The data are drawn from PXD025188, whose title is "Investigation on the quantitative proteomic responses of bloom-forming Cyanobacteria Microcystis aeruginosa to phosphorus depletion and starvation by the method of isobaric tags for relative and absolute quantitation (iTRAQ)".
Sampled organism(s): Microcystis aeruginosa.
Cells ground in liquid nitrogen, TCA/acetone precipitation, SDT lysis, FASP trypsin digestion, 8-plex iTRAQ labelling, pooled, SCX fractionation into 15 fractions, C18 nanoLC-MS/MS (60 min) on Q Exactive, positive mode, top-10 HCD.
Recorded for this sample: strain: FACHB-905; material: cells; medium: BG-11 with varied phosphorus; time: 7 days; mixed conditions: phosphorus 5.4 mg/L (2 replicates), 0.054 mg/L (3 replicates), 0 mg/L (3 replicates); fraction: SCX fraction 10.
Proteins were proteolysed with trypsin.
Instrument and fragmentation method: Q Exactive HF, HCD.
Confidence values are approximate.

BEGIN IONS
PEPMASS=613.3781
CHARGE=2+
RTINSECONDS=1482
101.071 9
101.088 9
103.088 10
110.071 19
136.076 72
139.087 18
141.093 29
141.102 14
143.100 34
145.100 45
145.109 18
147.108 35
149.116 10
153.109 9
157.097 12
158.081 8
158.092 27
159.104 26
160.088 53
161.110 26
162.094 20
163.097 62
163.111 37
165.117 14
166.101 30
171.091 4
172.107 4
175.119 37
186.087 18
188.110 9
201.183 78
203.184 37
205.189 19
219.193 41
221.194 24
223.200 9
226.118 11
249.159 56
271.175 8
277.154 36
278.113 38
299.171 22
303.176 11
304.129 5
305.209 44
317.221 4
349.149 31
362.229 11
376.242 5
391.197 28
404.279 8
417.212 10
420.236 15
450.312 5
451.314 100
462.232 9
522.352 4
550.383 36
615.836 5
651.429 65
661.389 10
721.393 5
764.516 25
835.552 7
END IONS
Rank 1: IYNALTVK[iTRAQ8plex]
Assignment confidence: near certain, 99%
Formula: C50[13C]7H96N13[15N]O15
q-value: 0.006
Protein match: ATP synthase subunit beta (atpD, B0JFM7)
Taxon: Microcystis aeruginosa
Measured neutral mass: 1224.742 Da
Residues the ladder does not order: I1-Y2
Peak assignments: y(1) (451.31) | y(2) (550.38) | y(3) (651.43) | y(4) (764.52) | y(5) (835.55) | b(2) (277.15) | b(3) (391.20) | b(4) (462.23) | a(2) (249.16) | int. NAL (299.17) | int. YNA (349.15) | Imm-Y (136.08) | tag ion (305.21)